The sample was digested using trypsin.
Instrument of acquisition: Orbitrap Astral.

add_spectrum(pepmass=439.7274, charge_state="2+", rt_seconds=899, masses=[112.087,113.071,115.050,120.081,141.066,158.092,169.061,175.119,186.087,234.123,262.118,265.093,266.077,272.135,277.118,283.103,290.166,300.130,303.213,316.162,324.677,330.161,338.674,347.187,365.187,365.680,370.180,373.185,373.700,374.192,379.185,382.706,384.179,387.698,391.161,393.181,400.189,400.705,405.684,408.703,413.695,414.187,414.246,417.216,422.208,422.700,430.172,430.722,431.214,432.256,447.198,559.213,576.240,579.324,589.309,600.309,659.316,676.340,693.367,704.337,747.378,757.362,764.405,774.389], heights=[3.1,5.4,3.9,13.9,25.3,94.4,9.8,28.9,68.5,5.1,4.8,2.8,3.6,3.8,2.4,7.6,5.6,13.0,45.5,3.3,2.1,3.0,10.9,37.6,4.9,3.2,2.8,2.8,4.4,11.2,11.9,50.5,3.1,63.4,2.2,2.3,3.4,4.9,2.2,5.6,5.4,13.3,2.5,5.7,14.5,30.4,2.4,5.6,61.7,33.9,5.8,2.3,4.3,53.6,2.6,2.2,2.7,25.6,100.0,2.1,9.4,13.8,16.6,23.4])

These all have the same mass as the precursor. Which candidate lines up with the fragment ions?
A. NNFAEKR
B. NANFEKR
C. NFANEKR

B, i.e. NANFEKR. Ion matches (b and y): 8 for A, 14 for B and 9 for C.

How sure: high
Ion assignments: y1 at 175.12, y2 at 303.21, y3 at 432.26, y4 at 579.32, y4²⁺ at 290.17, y5 at 693.37, y5²⁺ at 347.19, y6 at 764.41, y6²⁺ at 382.71, b2 at 186.09, b3 at 300.13, b4 at 447.20, b5 at 576.24, b6 at 704.34, y3-H2O at 414.25, y5-NH3 at 676.34, y5-NH3²⁺ at 338.67, y6-NH3 at 747.38, y6-H2O²⁺ at 373.70, y6-NH3²⁺ at 374.19, b2-NH3 at 169.06, b3-NH3 at 283.10, b4-NH3 at 430.17, b5-NH3 at 559.21, a2 at 158.09, a3 at 272.14, precursor-H2O²⁺ at 430.72, precursor-NH3²⁺ at 431.21, internal-NF-CO at 234.12, internal-NF at 262.12, internal-FE at 277.12, internal-NFE at 391.16, Imm-R-NH3 at 112.09, Imm-F at 120.08